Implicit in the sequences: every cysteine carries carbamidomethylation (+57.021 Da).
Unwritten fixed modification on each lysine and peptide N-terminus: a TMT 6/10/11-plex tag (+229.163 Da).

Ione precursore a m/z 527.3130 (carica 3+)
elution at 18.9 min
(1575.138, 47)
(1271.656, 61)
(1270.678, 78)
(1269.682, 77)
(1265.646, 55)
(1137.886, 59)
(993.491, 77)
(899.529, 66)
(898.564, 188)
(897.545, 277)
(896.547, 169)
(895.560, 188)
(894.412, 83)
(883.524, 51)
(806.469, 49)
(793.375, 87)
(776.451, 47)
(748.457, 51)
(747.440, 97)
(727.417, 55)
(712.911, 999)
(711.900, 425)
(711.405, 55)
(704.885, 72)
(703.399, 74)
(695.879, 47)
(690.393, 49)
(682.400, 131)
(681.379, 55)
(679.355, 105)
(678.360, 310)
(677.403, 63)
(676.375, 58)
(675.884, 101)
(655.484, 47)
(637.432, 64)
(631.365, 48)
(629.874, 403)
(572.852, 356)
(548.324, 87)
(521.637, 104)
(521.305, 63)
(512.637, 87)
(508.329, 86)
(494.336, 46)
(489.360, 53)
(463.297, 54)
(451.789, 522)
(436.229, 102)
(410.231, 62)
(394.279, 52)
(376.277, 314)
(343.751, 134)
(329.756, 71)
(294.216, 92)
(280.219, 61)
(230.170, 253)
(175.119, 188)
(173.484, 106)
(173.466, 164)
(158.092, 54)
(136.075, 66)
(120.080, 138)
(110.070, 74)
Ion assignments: 175.119 y1 +R; 436.229 y3 +NF; 678.360 y5 +LE; 793.375 y6 +D; 993.491 y8 +VT; 294.216 b1++ +K; 343.751 b2++ +V; 394.279 b3++ +T; 451.789 b4++ +D; 508.329 b5++ +L; 572.852 b6++ +E; 629.874 b7++ +N; 703.399 b8++ +F; 158.092 y1-NH3; 521.305 precursor-H2O+++; 521.637 precursor-NH3+++; 120.080 Imm-F; 230.170 intact tag
Sequence: KVTDLENFR
ID confidence: 99%
Elemental formula: C65[13C]8H120N16[15N]2O20
Calculated mass: 1578.9135 Da
Error: +2.3 ppm
Share of listed intensity explained: 37%
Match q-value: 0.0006
From protein: Cytoplasmic dynein 2 light intermediate chain 1 (D1BLIC, Q7XA07)
Species: Chlamydomonas reinhardtii
Measured neutral mass: 1578.917 Da
Stretches of unproven order: none

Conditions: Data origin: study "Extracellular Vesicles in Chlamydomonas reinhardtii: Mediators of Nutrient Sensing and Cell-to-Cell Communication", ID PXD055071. Sampled organism(s): Chlamydomonas reinhardtii. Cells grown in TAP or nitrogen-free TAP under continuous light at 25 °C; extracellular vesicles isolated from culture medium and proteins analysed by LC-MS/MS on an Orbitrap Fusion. The sample: material: extracellular vesicles from culture medium. The peptides come from proteins digested with trypsin. How were the spectra acquired? On Orbitrap Fusion, using HCD.